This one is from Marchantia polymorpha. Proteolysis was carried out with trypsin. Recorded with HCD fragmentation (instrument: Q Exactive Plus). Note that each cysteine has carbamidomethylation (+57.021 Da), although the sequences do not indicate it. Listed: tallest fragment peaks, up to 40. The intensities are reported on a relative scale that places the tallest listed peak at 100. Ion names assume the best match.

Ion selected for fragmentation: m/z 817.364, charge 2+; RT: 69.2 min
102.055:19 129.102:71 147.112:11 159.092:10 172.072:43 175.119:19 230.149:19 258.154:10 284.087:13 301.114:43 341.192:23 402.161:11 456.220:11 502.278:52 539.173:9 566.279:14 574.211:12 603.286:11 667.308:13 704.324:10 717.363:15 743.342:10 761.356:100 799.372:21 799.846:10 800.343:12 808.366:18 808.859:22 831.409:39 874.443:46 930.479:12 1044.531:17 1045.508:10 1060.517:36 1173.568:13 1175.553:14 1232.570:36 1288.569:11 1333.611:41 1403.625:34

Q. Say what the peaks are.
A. [(147.11, "y1"), (341.19, "y3"), (456.22, "y4"), (603.29, "y5"), (761.36, "y7"), (874.44, "y8"), (1060.52, "y9"), (1175.55, "y10"), (1232.57, "y11"), (1333.61, "y12"), (667.31, "y12 2+"), (172.07, "b2"), (301.11, "b3"), (402.16, "b4"), (574.21, "b6"), (129.10, "y1-H2O"), (743.34, "y7-H2O"), (284.09, "b3-NH3"), (808.37, "precursor-H2O 2+"), (808.86, "precursor-NH3 2+"), (102.06, "immonium E"), (159.09, "immonium W")]

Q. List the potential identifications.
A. NGETGDWIGTFDGHK (99%)

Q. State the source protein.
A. Serine-threonine kinase receptor-associated protein (AXG93_868s1270, A0A176VK06), residues 47 to 61.

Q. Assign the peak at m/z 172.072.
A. Peak at m/z 172.072, assigned b2: the first 2 residues (NG), charge 1+.